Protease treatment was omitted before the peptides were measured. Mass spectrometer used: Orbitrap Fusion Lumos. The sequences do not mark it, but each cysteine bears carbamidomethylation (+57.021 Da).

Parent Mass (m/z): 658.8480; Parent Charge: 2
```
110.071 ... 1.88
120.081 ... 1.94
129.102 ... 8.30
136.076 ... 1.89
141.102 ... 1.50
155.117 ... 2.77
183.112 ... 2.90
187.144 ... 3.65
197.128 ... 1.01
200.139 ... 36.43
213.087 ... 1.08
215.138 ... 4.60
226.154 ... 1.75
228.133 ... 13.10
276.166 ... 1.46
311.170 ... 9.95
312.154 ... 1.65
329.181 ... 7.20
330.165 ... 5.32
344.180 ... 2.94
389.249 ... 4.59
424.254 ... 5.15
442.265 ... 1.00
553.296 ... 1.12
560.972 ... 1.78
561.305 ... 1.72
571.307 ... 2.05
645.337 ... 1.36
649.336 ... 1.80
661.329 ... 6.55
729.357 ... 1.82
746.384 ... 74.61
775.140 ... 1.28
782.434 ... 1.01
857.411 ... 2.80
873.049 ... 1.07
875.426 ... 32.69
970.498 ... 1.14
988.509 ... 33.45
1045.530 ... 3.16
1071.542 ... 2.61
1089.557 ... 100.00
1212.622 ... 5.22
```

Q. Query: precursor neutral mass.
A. Using (m/z − 1.00728) × 2, the mass is 1315.681 Da.

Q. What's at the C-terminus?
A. T = threonine.

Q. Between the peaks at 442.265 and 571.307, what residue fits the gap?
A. The residue matching the gap of 129.042 is glutamate (E), residue mass 129.043.

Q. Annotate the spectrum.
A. 1089.557 y9, 746.384 y6, 200.139 a2, 988.509 y8, 875.426 y7, 228.133 b2, 311.170 b3-H2O, 329.181 b3, 424.254 b4-H2O, 215.138 internal IT, 389.249 y3, 187.144 internal IT-CO, 344.180 internal TLE, 857.411 y7-H2O, 1071.542 y9-H2O, 571.307 b5, 729.357 y6-NH3, 649.336 y5, 312.154 b3-NH3, 276.166 y2, 970.498 y8-H2O, 553.296 b5-H2O, 197.128 internal IT-H2O, 442.265 b4

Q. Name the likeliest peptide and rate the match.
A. NITLEPMEIRT (almost certain, 99%)

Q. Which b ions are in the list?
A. b2, b3, b4 and b5.

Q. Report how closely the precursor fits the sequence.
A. theoretical_mz=658.8476; error=+0.7 ppm.

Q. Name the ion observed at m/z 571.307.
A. The peak at m/z 571.307 comes from b5, that is, the first 5 residues (NITLE), charge 1+.